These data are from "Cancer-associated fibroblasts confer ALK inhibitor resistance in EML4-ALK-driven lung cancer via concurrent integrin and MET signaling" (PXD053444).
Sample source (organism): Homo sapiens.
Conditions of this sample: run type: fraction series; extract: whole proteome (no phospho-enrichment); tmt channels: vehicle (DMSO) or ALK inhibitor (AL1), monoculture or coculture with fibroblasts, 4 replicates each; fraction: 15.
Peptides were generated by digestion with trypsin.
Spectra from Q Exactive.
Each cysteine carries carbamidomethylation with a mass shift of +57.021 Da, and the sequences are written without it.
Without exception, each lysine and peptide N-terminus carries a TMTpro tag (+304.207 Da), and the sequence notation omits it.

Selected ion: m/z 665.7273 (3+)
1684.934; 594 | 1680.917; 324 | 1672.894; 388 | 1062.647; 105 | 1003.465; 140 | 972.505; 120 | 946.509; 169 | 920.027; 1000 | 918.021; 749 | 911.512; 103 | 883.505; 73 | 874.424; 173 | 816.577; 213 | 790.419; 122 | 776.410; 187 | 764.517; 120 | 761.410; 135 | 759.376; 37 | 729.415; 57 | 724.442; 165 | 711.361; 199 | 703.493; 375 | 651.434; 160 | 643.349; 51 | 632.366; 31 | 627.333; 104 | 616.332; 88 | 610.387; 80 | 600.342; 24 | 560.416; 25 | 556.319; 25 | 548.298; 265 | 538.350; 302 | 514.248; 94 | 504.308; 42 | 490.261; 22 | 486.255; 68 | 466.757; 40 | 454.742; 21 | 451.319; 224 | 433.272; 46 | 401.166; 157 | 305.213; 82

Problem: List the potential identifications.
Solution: QDLDRGLELISK [high]

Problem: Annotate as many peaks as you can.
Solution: whole tag 305.21; b1+ 433.27; y1+ 451.32; b5++ 466.76; y2+ 538.35; b2+ 548.30; y8++ 610.39; b8++ 616.33; y3+ 651.43; y10++ 724.44; b10++ 729.42; b4-NH3+ 759.38; y4+ 764.52; b4+ 776.41; b6-NH3+ 972.51

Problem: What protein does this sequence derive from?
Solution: Mitochondrial import receptor subunit TOM70 (TOMM70, O94826), residues 525 to 536.